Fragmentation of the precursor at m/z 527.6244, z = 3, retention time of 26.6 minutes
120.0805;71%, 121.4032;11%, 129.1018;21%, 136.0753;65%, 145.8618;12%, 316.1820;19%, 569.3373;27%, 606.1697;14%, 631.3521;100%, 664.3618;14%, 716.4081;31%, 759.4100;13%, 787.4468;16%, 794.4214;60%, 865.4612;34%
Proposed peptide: KAIAQGFAYYT(-18.01)PIR
Estimated probability: 0.35
Explained peaks: 120.0805 Imm-F; 136.0753 Imm-Y; 316.1820 y(5)^2; 569.3373 b(6); 631.3521 y(5); 716.4081 b(7); 787.4468 b(8); 794.4214 y(6); 865.4612 y(7)

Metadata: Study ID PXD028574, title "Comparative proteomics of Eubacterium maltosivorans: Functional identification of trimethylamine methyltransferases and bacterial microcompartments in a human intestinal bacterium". The sample was sourced from Eubacterium maltosivorans. Sample details: material: cells; medium: basal medium with 2.5 g/L peptone and 2.5 g/L yeast extract; treatment: betaine; dose: 20 mM; time: late exponential phase. Protease for the digest: trypsin. Spectra were recorded on Orbitrap Exploris 480 using HCD fragmentation.